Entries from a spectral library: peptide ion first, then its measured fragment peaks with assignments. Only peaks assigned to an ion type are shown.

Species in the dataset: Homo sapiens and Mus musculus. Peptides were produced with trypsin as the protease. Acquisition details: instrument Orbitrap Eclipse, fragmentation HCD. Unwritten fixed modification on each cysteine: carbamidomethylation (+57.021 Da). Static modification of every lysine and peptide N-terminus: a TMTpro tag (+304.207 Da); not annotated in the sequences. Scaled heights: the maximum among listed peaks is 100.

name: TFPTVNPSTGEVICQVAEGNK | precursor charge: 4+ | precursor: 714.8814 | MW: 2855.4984
pic 120.081 intensité 5 imm F
pic 171.113 intensité 6 internal VA
pic 173.092 intensité 6 internal AE-CO
pic 201.087 intensité 6 internal AE
pic 214.119 intensité 5 internal VN
pic 268.129 intensité 10 internal PST-H2O
pic 274.122 intensité 7 internal IC
pic 286.140 intensité 10 internal PST
pic 288.119 intensité 8 internal TGE
pic 289.096 intensité 31 internal CQ
pic 305.215 intensité 24 cleaved tag
pic 367.214 intensité 10 y4-H2O^2
pic 387.188 intensité 5 internal TGEV
pic 388.165 intensité 8 internal CQV
pic 402.181 intensité 6 internal ICQ
pic 406.262 intensité 39 b1
pic 412.219 intensité 6 internal PTVN
pic 451.320 intensité 36 y1
pic 472.204 intensité 22 internal PSTGE
pic 525.336 intensité 14 a2
pic 535.320 intensité 13 b2-H2O
pic 553.331 intensité 100 b2
pic 565.363 intensité 21 y2
pic 571.272 intensité 21 internal PSTGEV
pic 605.359 intensité 8 y3-NH3
pic 622.385 intensité 71 y3
pic 723.436 intensité 8 a4
pic 733.420 intensité 58 b4-H2O
pic 751.429 intensité 92 b4
pic 805.438 intensité 6 y5-NH3
pic 822.464 intensité 48 y5
pic 822.502 intensité 6 a5
pic 832.489 intensité 13 b5-H2O
pic 850.499 intensité 45 b5
pic 921.532 intensité 12 y6
pic 936.547 intensité 5 a6
pic 946.531 intensité 5 b6-H2O
pic 947.518 intensité 6 b6-NH3
pic 964.542 intensité 61 b6
pic 1209.621 intensité 6 y8
Probability correct: 0.99

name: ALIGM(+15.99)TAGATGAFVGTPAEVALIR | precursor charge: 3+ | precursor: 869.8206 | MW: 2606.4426
pic 120.081 intensité 24 imm F
pic 159.076 intensité 11 internal TG
pic 169.097 intensité 7 internal PA
pic 173.092 intensité 7 internal TA
pic 175.119 intensité 27 y1
pic 205.064 intensité 6 internal GM(+15.99)
pic 212.103 intensité 14 internal TAG-H2O
pic 230.113 intensité 18 internal TAG
pic 271.176 intensité 6 y2-NH3
pic 298.140 intensité 18 internal PAE
pic 305.214 intensité 9 cleaved tag
pic 348.257 intensité 7 a1
pic 376.252 intensité 31 b1
pic 397.208 intensité 12 internal PAEV
pic 461.340 intensité 6 a2
pic 468.245 intensité 10 internal PAEVA
pic 472.324 intensité 7 y4
pic 489.336 intensité 63 b2
pic 571.393 intensité 20 y5
pic 574.424 intensité 8 a3
pic 581.331 intensité 8 internal PAEVAL
pic 602.420 intensité 81 b3
pic 659.441 intensité 70 b4
pic 742.478 intensité 10 b5-CH4SO
pic 771.472 intensité 9 y7
pic 806.476 intensité 25 b5
pic 907.524 intensité 15 b6
pic 914.564 intensité 6 b7-CH4SO
pic 969.573 intensité 14 y9
pic 971.585 intensité 9 b8-CH4SO
pic 978.561 intensité 15 b7
pic 1008.584 intensité 11 y10-H2O
pic 1026.594 intensité 100 y10
pic 1035.583 intensité 13 b8
pic 1042.620 intensité 6 b9-CH4SO
pic 1106.621 intensité 6 b9
pic 1125.662 intensité 36 y11
pic 1272.730 intensité 28 y12
pic 1343.768 intensité 11 y13
pic 1400.788 intensité 15 y14
pic 1501.833 intensité 6 y15
pic 1502.840 intensité 7 y15 M+1
Probability correct: 0.99

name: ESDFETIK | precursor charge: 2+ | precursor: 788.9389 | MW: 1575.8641
pic 120.081 intensité 34 imm F
pic 305.214 intensité 74 cleaved tag
pic 406.262 intensité 32 a1
pic 434.257 intensité 67 b1
pic 451.320 intensité 100 y1
pic 521.289 intensité 18 b2
pic 564.404 intensité 43 y2
pic 636.316 intensité 90 b3
pic 665.453 intensité 30 y3
pic 755.389 intensité 21 a4
pic 779.934 intensité 15 p-H2O^2
pic 783.385 intensité 36 b4
pic 884.431 intensité 25 a5
pic 912.426 intensité 72 b5
pic 941.559 intensité 22 y5
pic 995.463 intensité 28 b6-H2O
pic 1013.473 intensité 57 b6
Probability correct: 0.99

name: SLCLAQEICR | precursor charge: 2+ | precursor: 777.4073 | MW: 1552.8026
pic 158.092 intensité 20 y1-NH3
pic 175.119 intensité 88 y1
pic 305.215 intensité 40 cleaved tag
pic 318.123 intensité 67 y2-NH3
pic 329.145 intensité 32 internal AQE
pic 335.149 intensité 34 y2
pic 345.159 intensité 22 internal CLA
pic 364.251 intensité 17 a1
pic 387.206 intensité 16 internal LCL
pic 392.246 intensité 47 b1
pic 431.207 intensité 21 y3-NH3
pic 442.229 intensité 17 internal LAQE
pic 448.233 intensité 82 y3
pic 473.218 intensité 17 internal CLAQ
pic 505.330 intensité 27 b2
pic 577.276 intensité 28 y4
pic 637.366 intensité 21 a3
pic 665.361 intensité 100 b3
pic 688.307 intensité 15 y5-NH3
pic 705.335 intensité 25 y5
pic 849.482 intensité 76 b5
pic 889.457 intensité 38 y7
pic 977.540 intensité 24 b6
pic 1049.486 intensité 40 y8
pic 1106.583 intensité 30 b7
pic 1162.570 intensité 47 y9
Probability correct: 0.99

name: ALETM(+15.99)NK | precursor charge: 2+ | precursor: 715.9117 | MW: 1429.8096
pic 305.214 intensité 43 cleaved tag
pic 348.257 intensité 35 a1
pic 376.252 intensité 82 b1
pic 451.320 intensité 37 y1
pic 461.341 intensité 15 a2
pic 489.336 intensité 59 b2
pic 548.337 intensité 11 y2-NH3
pic 565.363 intensité 29 y2
pic 590.383 intensité 13 a3
pic 618.378 intensité 59 b3
pic 648.398 intensité 46 y3-CH4SO
pic 683.913 intensité 100 p-CH4SO^2
pic 691.431 intensité 11 a4
pic 701.416 intensité 4 b4-H2O
pic 712.398 intensité 5 y3
pic 719.426 intensité 32 b4
pic 749.447 intensité 34 y4-CH4SO
pic 802.463 intensité 16 b5-CH4SO
pic 813.445 intensité 7 y4
pic 878.490 intensité 20 y5-CH4SO
pic 916.505 intensité 21 b6-CH4SO
pic 942.489 intensité 4 y5
pic 980.508 intensité 5 b6
pic 991.574 intensité 23 y6-CH4SO
Probability correct: 0.99

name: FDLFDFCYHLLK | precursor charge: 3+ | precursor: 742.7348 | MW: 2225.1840
pic 120.081 intensité 75 imm F
pic 136.076 intensité 44 imm Y
pic 223.155 intensité 9 internal HL-CO
pic 251.150 intensité 12 internal HL
pic 263.103 intensité 14 internal FD
pic 273.135 intensité 8 internal YH-CO
pic 301.130 intensité 14 internal YH
pic 305.215 intensité 27 cleaved tag
pic 451.320 intensité 80 y1
pic 452.283 intensité 23 b1
pic 564.405 intensité 83 y2
pic 567.310 intensité 62 b2
pic 677.488 intensité 44 y3
pic 680.394 intensité 52 b3
pic 814.548 intensité 25 y4
pic 827.462 intensité 26 b4
pic 942.489 intensité 100 b5
pic 1061.561 intensité 10 a6
pic 1089.558 intensité 24 b6
pic 1249.590 intensité 17 b7
pic 1412.652 intensité 9 b8
Probability correct: 0.99